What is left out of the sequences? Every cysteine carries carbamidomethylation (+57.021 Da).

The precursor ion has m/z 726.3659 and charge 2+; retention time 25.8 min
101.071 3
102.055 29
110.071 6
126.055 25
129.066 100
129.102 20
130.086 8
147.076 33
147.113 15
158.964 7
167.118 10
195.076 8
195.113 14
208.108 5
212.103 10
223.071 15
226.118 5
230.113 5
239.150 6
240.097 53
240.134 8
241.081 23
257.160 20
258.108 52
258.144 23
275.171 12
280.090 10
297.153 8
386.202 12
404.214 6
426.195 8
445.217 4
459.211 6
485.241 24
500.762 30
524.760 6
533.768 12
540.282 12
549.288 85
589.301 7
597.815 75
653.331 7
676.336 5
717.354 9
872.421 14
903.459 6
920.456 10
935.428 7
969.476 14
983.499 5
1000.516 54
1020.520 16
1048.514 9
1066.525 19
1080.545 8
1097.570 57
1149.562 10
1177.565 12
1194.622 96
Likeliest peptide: none found

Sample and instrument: Sample species: Mus musculus. Experimental condition: strain: CD1; material: plasma; extract: heparin-bound fraction; health: normal pancreas. The digestion used trypsin. Analysis was carried out on Q Exactive.